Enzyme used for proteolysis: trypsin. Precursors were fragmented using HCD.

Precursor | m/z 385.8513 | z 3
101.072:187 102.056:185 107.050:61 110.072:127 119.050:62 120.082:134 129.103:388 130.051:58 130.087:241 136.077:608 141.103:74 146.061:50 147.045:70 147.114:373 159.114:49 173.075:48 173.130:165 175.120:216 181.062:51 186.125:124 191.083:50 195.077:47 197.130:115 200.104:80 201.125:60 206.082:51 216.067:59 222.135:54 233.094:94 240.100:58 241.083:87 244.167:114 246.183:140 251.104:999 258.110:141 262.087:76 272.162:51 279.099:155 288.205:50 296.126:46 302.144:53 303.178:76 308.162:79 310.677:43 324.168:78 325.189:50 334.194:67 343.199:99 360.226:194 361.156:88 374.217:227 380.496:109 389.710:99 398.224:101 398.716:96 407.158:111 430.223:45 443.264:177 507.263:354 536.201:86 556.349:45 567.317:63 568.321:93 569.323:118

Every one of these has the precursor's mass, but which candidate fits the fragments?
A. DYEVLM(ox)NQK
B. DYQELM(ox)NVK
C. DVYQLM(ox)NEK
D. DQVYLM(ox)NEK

It's B: DYQELM(ox)NVK. Number of matched b and y ions: 2 for A, 8 for B, 1 for C and 1 for D.

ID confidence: 0.99
Fragment matches:
101.072: Q immonium
102.056: E immonium
129.103: y(1)-H2O
130.087: y(1)-NH3
136.077: Y immonium
147.114: y(1)
240.100: internal QE-H2O
246.183: y(2)
251.104: a(2)
258.110: internal QE
262.087: internal M(ox)N
279.099: b(2)
310.677: y(5)++
343.199: y(3)-NH3
360.226: y(3)
361.156: internal M(ox)NV
407.158: b(3)
430.223: y(7)-H2O++
443.264: y(4)-CH4SO
507.263: y(4)
536.201: b(4)
556.349: y(5)-CH4SO